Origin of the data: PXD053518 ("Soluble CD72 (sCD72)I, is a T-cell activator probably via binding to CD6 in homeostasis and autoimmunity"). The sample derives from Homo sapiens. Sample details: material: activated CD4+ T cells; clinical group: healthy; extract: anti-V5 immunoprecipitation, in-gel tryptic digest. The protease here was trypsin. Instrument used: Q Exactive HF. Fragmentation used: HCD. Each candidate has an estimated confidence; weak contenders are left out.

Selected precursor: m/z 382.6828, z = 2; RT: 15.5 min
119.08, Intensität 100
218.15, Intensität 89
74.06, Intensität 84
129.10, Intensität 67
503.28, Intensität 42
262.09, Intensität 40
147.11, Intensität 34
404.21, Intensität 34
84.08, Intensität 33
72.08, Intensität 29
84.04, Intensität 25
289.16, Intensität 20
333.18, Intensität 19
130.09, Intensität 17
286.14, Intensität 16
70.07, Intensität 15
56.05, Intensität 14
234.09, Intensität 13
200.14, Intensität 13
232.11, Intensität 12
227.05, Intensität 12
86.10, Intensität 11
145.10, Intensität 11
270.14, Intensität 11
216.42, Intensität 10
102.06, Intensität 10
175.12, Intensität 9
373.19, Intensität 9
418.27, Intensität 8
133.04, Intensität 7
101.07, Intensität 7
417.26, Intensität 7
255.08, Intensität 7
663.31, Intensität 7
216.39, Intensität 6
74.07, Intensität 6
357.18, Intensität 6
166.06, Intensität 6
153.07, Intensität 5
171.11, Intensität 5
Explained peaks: 72.08 is imm V | 74.06 is a1 | 84.08 is imm K-NH3 | 129.10 is y1-H2O | 130.09 is y1-NH3 | 133.04 is imm C(cam) | 147.11 is y1 | 171.11 is internal VA | 200.14 is y2-H2O | 218.15 is y2 | 234.09 is a2 | 262.09 is b2 | 286.14 is internal VAD | 333.18 is y3 | 357.18 is internal VADA | 404.21 is y4 | 503.28 is y5 | 663.31 is y6
Best candidate: TC[+57.0215]VADAK (99%)
Mods: carbamidomethylation on C2 | Calculated mass: 763.3534 Da | Mass error: -3.1 ppm | Explained intensity: 63% | Bonds covered: 6 of 6 | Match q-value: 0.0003 | Protein's organism: Homo sapiens | Neutral mass: 763.351 Da | Order not shown by the fragments: none